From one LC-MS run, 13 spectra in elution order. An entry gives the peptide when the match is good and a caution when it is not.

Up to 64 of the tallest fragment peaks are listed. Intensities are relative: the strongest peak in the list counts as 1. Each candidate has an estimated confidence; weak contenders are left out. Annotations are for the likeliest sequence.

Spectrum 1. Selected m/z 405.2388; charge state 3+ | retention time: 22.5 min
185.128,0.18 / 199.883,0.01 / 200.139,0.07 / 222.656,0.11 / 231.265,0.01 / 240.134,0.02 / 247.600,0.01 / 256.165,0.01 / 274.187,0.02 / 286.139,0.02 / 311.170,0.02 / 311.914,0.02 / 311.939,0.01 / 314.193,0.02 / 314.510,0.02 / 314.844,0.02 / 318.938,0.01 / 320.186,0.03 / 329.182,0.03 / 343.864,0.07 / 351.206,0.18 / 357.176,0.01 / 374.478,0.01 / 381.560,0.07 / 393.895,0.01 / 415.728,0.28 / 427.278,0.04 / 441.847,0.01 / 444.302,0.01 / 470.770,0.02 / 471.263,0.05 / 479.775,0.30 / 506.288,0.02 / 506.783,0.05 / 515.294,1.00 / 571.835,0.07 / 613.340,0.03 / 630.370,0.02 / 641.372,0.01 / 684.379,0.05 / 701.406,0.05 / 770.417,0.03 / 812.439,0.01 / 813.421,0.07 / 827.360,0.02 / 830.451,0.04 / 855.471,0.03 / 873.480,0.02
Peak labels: 515.294 y9²⁺, 479.775 y8²⁺, 415.728 y7²⁺, 351.206 y6²⁺, 185.128 b2, 222.656 y3²⁺, 381.560 y10³⁺, 200.139 AK internal, 571.835 y10²⁺, 813.421 y7-NH3, 343.864 y9³⁺, 471.263 y8-NH3²⁺, 506.783 y9-NH3²⁺, 701.406 y6, 684.379 y6-NH3, 830.451 y7, 427.278 y3-NH3, 329.182 AKE internal, 613.340 y5-NH3, 320.186 y8³⁺, 630.370 y5, 470.770 y8-H2O²⁺, 506.288 y9-H2O²⁺, 314.193 y2-NH3, 311.170 AKE-H2O internal, 812.439 y7-H2O, 444.302 y3, 256.165 b3
Peptide: ALAKEAGELRR (99%)

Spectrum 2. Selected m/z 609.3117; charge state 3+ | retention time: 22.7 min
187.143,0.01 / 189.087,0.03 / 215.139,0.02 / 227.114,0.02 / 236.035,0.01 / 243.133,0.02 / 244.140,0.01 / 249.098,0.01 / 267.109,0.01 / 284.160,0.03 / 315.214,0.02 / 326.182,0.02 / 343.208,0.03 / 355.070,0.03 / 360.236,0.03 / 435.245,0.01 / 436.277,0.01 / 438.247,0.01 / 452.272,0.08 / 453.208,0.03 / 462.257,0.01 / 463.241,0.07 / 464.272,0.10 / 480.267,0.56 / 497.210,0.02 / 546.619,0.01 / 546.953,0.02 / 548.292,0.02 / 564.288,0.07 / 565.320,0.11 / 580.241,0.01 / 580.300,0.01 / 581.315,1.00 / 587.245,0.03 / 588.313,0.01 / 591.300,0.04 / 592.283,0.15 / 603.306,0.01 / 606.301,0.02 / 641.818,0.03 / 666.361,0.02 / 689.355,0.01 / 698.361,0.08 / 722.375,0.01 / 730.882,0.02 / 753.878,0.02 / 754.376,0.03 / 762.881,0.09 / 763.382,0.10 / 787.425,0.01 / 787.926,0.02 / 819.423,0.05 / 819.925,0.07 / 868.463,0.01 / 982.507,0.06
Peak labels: 763.382 y13²⁺ M+1, 762.881 y13²⁺, 698.361 y12²⁺, 819.925 y14²⁺ M+1, 819.423 y14²⁺, 754.376 y13-H2O²⁺ M+1, 189.087 b2, 641.818 y11²⁺, 284.160 b3-H2O, 753.878 y13-H2O²⁺, 730.882 y13-CH4SO²⁺, 787.926 y14-CH4SO²⁺ M+1, 666.361 y12-CH4SO²⁺, 546.953 y14³⁺ M+1, 606.301 y10²⁺, 580.300 y15³⁺, 787.425 y14-CH4SO²⁺, 603.306 p-H2O³⁺, 546.619 y14³⁺, 689.355 y12-H2O²⁺
Peptide: STIELAKEKM(+15.99)ESQSTK (90%)

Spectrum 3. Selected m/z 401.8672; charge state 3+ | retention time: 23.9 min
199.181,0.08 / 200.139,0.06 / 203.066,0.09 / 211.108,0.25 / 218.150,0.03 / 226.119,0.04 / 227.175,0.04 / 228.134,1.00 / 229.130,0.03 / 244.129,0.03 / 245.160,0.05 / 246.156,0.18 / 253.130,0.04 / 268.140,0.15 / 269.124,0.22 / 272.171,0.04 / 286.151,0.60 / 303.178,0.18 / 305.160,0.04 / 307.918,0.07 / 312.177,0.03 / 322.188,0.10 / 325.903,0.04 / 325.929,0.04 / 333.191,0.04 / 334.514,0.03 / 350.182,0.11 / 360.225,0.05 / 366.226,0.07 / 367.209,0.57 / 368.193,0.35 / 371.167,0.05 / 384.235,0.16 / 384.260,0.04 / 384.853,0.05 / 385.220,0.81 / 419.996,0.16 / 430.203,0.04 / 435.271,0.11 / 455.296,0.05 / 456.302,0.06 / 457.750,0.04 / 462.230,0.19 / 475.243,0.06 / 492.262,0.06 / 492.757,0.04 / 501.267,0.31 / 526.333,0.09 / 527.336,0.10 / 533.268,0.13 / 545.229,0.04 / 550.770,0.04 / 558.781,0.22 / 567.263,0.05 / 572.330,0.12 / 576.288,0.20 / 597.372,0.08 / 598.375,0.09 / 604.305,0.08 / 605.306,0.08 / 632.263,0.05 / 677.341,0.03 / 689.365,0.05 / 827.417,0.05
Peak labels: 501.267 y8²⁺, 558.781 y9²⁺, 572.330 y4, 435.271 y3, 322.188 y2, 203.066 b2, 492.262 y8-H2O²⁺, 632.263 b6, 492.757 y8-NH3²⁺, 457.750 y7²⁺, 305.160 y2-NH3, 334.514 y8³⁺
Peptide: SDSARDHLFR (90%)
Likely also present: KLAAAAAAASEAR (3+, m/z 400.89): 246.156 y2, 384.260 b4, 455.296 b5, 462.230 y4, 526.333 b6, 533.268 y5, 597.372 b7, 604.305 y6

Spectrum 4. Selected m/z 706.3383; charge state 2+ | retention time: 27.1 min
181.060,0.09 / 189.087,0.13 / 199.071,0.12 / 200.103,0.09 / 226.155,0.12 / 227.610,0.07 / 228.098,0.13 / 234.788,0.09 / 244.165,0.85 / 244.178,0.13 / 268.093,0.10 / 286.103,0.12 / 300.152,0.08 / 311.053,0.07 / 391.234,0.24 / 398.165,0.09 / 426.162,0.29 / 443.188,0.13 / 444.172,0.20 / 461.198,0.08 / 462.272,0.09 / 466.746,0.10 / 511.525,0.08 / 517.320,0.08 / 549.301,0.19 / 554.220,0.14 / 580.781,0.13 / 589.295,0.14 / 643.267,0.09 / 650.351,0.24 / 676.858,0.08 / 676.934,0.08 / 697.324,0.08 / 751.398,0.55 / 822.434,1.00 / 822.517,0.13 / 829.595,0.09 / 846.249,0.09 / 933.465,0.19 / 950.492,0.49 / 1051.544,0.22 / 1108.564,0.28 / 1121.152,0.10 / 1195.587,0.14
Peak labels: 822.434 y8, 244.165 y2, 751.398 y7, 950.492 y9, 1108.564 y11, 650.351 y6, 391.234 y3, 1051.544 y10, 444.172 b5-H2O, 933.465 y9-NH3, 549.301 y5, 1195.587 y12, 589.295 y12-H2O²⁺, 189.087 a2, 199.071 b2-H2O, 286.103 b3-H2O, 226.155 y2-H2O, 466.746 y9-H2O²⁺, 200.103 QA internal, 462.272 y4, 643.267 b7-H2O
Peptide: ESSGTQATTSAFPK (99%)

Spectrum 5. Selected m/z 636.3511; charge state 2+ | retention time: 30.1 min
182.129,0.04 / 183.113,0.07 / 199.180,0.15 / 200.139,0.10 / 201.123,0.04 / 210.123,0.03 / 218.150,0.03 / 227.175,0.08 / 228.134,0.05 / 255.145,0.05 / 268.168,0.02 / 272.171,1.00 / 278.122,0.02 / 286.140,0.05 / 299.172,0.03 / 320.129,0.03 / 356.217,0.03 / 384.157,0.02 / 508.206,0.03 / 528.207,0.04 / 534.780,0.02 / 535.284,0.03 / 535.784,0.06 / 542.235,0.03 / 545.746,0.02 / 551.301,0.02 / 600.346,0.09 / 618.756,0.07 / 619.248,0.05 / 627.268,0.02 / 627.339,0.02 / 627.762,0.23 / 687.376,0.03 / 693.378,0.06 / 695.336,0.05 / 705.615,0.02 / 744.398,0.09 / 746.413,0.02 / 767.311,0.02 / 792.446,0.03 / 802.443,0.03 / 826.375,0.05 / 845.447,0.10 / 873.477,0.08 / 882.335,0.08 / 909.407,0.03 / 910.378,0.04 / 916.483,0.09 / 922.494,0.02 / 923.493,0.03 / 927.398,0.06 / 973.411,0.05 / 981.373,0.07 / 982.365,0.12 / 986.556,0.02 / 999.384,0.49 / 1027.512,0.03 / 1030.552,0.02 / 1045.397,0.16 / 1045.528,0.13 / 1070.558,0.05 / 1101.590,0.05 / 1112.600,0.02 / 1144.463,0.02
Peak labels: 199.180 a2, 1045.528 y11, 845.447 y9, 744.398 y8, 600.346 y6, 916.483 y10, 227.175 b2, 356.217 b3, 1027.512 y11-H2O, 687.376 y7
Peptide: LIEATGSPSGAIR (99%)
Likely also present: LGQM(+15.99)MSFQDAK (2+, m/z 636.29): 218.150 y2, 299.172 b3, 695.336 y6, 826.375 y7, 973.411 y8

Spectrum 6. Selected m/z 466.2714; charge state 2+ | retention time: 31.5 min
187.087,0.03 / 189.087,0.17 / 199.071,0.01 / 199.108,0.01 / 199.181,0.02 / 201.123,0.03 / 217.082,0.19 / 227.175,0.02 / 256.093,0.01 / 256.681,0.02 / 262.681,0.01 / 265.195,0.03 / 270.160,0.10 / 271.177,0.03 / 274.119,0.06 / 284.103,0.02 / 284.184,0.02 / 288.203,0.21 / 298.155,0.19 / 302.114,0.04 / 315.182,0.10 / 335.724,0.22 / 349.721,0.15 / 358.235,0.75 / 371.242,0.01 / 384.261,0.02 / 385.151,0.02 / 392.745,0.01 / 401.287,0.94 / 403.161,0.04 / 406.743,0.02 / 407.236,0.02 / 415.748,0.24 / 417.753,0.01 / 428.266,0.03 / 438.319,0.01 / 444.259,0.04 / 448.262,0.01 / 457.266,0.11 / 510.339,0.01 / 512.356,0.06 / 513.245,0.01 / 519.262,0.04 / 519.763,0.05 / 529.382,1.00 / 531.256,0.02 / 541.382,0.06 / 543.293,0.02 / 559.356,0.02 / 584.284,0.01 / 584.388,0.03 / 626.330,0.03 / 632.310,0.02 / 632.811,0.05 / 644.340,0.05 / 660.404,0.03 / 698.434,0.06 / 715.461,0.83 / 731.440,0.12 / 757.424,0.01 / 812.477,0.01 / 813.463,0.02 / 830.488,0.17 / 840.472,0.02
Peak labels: 529.382 y4, 401.287 y3, 715.461 y5, 358.235 y5²⁺, 415.748 y6²⁺, 288.203 y2, 217.082 b2, 189.087 a2, 830.488 y6, 349.721 y5-NH3²⁺, 457.266 p-H2O²⁺, 315.182 WK internal, 274.119 DW-CO internal, 698.434 y5-NH3, 512.356 y4-NH3, 644.340 b5, 403.161 b3, 302.114 DW internal, 428.266 WKI internal, 271.177 y2-NH3, 265.195 y4²⁺, 626.330 b5-H2O, 385.151 b3-H2O, 406.743 y6-H2O²⁺, 384.261 y3-NH3, 407.236 y6-NH3²⁺, 256.681 y4-NH3²⁺, 543.293 DWKI internal, 227.175 II internal, 199.181 II-CO internal, 813.463 y6-NH3, 531.256 b4, 812.477 y6-H2O, 757.424 b6, 199.071 b2-H2O, 513.245 b4-H2O
Peptide: TDWKIIR (99%)

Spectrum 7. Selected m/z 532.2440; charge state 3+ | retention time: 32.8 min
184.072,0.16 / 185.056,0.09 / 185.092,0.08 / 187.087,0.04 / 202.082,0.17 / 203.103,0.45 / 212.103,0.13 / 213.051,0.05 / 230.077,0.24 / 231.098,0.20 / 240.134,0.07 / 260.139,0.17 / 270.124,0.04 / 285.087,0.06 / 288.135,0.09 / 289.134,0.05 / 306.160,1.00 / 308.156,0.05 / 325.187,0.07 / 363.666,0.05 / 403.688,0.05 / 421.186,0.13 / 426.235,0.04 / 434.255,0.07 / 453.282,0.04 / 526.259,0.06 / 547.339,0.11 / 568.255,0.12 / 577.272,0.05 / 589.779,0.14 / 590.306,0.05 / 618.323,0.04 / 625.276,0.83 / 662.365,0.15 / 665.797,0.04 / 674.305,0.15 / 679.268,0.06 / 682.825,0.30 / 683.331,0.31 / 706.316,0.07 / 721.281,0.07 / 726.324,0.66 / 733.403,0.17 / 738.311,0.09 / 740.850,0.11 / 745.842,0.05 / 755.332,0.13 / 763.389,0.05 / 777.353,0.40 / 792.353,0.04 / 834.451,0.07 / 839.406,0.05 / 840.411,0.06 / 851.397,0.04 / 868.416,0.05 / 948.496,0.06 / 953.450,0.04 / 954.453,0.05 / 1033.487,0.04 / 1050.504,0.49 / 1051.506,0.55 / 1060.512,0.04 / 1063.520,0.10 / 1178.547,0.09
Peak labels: 203.103 a2, 231.098 b2, 733.403 y6, 674.305 y11-NH3²⁺, 662.365 y5, 589.779 y10²⁺, 547.339 y4, 1063.520 y9, 1178.547 y10, 434.255 y3, 834.451 y7, 948.496 y8
Peptide: TEWDDNTADIMKR (90%); or TEWDDNTADIKMR (5%)
The peaks leave doubt about the order of one residue pair.

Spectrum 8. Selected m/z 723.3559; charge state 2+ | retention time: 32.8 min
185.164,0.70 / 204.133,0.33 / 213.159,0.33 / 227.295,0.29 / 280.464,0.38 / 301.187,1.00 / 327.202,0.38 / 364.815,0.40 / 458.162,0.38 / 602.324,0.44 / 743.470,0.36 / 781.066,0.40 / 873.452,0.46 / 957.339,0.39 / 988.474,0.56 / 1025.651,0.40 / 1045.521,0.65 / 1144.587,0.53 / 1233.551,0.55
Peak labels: 185.164 a2, 988.474 y9, 1233.551 y11, 602.324 y5, 327.202 b3, 213.159 b2
Peptide: VINMDGDVEVAQR (90%)

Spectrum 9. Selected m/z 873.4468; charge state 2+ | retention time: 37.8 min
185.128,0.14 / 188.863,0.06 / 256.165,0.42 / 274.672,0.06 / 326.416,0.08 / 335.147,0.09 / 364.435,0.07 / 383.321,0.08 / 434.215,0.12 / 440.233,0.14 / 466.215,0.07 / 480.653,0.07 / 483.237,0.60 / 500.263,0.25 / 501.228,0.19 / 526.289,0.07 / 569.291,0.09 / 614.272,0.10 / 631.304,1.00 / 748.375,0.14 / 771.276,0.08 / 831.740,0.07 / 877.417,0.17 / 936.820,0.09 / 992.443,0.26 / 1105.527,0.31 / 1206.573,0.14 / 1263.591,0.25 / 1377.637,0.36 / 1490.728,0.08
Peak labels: 256.165 b3, 1377.637 y12, 1105.527 y9, 992.443 y8, 1263.591 y11, 877.417 y7, 748.375 y6, 1206.573 y10, 185.128 b2, 434.215 y3, 335.147 y2, 1490.728 y13
Peptide: IAALNGTLDETNVVC(+57.02)R (99%)

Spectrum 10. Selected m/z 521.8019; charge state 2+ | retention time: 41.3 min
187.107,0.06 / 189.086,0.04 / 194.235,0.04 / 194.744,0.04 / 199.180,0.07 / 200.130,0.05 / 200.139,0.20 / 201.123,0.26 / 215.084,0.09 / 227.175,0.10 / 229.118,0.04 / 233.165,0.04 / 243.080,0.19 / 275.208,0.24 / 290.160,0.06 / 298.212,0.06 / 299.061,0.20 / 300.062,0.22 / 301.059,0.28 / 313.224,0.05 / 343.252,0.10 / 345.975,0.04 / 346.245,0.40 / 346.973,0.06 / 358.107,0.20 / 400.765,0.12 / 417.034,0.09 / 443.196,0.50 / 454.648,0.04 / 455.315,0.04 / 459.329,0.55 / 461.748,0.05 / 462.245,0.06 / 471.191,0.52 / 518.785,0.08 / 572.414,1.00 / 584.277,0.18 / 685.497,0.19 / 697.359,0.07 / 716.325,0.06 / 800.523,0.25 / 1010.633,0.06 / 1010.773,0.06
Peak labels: 572.414 y5, 459.329 y4, 471.191 b4, 443.196 a4, 346.245 y3, 201.123 DI-CO internal, 800.523 y7, 275.208 y2, 200.139 AK internal, 358.107 b3, 243.080 b2, 685.497 y6, 584.277 b5, 400.765 y7²⁺, 227.175 IL internal, 343.252 y6²⁺, 215.084 a2, 697.359 b6, 199.180 IL-CO internal, 298.212 LLA internal, 313.224 LAK internal, 229.118 DI internal
Peptide: (-17.03)-QMDILLAKK (99%)

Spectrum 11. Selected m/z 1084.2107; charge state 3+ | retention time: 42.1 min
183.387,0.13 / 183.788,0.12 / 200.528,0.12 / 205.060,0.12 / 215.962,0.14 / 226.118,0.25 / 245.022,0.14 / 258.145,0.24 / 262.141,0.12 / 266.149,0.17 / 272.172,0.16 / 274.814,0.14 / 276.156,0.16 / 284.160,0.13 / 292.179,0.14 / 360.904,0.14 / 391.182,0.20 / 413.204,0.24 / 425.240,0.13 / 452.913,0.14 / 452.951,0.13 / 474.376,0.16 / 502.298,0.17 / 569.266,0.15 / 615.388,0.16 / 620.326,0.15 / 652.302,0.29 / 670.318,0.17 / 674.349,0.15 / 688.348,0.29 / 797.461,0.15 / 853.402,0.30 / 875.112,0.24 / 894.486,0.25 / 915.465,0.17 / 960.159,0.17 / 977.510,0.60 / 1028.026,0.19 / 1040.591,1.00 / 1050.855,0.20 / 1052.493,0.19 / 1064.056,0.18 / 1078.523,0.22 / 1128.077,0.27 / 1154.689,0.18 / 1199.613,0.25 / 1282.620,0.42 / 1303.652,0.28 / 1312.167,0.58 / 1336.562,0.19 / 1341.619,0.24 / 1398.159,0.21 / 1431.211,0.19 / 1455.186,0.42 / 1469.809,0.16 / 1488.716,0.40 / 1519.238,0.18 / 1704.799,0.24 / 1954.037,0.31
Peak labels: 1040.591 y9, 977.510 y18²⁺, 1312.167 y26²⁺, 1488.716 y30-NH3²⁺, 1954.037 y18, 853.402 b9, 1303.652 y26-NH3²⁺, 1199.613 y24²⁺, 258.145 b3, 1078.523 p-NH3³⁺, 1431.211 y29-NH3²⁺, 1028.026 y19²⁺, 1469.809 y13, 674.349 y6, 262.141 y2
Peptide: VASDGPTPQGSGAATPGGSWSTQIPIRPALMDK (90%)

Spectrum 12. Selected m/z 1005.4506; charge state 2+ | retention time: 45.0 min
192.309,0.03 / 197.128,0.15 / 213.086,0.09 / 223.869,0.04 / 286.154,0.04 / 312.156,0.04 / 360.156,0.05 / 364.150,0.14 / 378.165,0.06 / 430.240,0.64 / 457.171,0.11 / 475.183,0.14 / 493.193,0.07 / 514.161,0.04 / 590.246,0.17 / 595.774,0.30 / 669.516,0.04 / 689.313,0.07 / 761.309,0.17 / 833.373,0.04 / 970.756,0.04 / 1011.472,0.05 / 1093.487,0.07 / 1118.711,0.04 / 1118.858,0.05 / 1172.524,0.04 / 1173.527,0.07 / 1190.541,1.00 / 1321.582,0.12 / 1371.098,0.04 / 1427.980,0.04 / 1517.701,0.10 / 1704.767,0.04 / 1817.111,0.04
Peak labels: 1190.541 y11, 430.240 y4, 595.774 y11²⁺, 590.246 b5, 197.128 PV internal, 364.150 TFD internal, 475.183 b4-H2O, 1321.582 y12, 1517.701 y14, 213.086 b2-H2O, 493.193 b4, 689.313 b6, 1093.487 y10, 378.165 b3, 360.156 b3-H2O, 833.373 y8, 1172.524 y11-H2O, 312.156 DPV internal
Peptide: (+42.01)-STFDPVMPPYNSSDPSAR (90%)

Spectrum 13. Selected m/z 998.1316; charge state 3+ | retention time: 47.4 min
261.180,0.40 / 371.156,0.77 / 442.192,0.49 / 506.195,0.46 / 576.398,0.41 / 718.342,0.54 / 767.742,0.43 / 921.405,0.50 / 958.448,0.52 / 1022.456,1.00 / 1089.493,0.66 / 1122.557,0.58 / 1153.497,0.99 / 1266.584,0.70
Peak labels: 1022.456 y8, 1153.497 y9, 371.156 PASD internal, 1266.584 y10, 1089.493 y9-CH4SO, 1122.557 b11, 718.342 b8, 921.405 y7, 442.192 PASDA internal
Peptide: GQGALGYAQYLPASDAYLMTENQLM(+15.99)DR (60%)

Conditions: Sample origin: Thermochaetoides thermophila. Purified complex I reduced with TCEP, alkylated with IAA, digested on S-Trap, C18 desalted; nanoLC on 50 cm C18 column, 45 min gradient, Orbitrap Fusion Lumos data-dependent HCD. Proteolysis: trypsin. Tandem mass spectra were obtained on Orbitrap Fusion Lumos by means of HCD fragmentation.